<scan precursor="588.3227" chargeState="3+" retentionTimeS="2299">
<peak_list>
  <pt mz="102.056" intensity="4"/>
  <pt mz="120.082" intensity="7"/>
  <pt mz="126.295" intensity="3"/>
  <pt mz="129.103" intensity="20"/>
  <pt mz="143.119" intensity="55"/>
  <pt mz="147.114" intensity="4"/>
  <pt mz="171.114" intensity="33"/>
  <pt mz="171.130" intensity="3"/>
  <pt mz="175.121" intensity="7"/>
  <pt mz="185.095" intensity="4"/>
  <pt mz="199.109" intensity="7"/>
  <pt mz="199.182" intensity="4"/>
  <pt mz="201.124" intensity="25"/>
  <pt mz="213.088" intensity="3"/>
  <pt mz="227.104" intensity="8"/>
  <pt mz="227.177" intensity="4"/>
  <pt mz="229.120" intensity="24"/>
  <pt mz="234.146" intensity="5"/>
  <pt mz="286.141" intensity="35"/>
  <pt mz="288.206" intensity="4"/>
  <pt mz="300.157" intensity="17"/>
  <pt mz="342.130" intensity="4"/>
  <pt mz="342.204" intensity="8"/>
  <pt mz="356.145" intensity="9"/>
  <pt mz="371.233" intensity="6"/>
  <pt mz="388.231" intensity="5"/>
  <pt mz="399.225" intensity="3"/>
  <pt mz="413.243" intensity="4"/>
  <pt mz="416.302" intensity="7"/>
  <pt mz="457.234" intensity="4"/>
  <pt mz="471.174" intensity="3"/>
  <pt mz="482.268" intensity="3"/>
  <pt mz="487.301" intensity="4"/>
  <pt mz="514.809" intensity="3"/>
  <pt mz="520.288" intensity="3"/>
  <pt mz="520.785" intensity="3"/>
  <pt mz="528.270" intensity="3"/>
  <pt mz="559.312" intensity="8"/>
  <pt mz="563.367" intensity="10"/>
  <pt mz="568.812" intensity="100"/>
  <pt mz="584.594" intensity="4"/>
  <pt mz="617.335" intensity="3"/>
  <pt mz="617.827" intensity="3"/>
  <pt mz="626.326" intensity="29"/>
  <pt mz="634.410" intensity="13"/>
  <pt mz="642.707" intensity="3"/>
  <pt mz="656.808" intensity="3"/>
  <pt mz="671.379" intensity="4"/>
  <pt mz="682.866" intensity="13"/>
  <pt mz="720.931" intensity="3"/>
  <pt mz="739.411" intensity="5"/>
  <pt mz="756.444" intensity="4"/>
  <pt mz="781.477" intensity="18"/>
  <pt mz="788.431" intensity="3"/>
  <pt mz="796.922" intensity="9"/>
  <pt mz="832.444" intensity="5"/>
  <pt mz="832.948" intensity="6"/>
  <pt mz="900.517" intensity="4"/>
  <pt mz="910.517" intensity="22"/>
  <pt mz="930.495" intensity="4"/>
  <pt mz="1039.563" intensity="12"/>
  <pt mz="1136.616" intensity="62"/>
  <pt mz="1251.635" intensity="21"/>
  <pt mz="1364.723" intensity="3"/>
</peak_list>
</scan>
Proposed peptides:
  VADLLDPEEFAFKLR: high, 99%
Mods: none | Molecular formula: C82H127N19O24 | Error: +9.1 ppm | Cleavages seen: 14 of 14 | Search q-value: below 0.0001 | Protein match: Adenylosuccinate synthetase (purA, A0A8S0WE23) | Organism: Acididesulfobacillus acetoxydans | Neutral mass: 1761.946 Da
Peaks accounted for:
175.121,y1 +R
288.206,y2 +L
416.302,y3 +K
563.367,y4 +F
634.410,y5 +A
781.477,y6 +F
910.517,y7 +E
1039.563,y8 +E
520.288,y8^2
1136.616,y9 +P
568.812,y9^2
1251.635,y10 +D
626.326,y10^2
1364.723,y11 +L
682.866,y11^2
739.411,y12^2 +L
796.922,y13^2 +D
832.444,y14^2 +A
171.114,b2 +VA
286.141,b3 +D
399.225,b4 +L
143.119,a2
371.233,a4
185.095,internal DP-CO
199.109,internal PE-CO
199.182,internal LL-CO
201.124,internal DL-CO
213.088,internal DP
227.104,internal PE
227.177,internal LL
229.120,internal DL
300.157,internal ADL
342.130,internal DPE
342.204,internal DLL
356.145,internal PEE
413.243,internal ADLL
457.234,internal DLLD
471.174,internal DPEE
102.056,immonium E
120.082,immonium F
520.785,y8^2 isotope
832.948,y14^2 isotope

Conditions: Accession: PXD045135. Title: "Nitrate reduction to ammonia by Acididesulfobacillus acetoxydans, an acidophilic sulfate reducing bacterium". The sample derives from Acididesulfobacillus acetoxydans. Conditions of this sample: strain: DSM 29876; material: cells; medium: anoxic basal medium with glycerol and yeast extract; time: mid-exponential phase; treatment: sulfate as electron acceptor (20 mM sulfate). Protease used: trypsin. The fragmentation method was HCD, and the measurements were made on Orbitrap Exploris 480.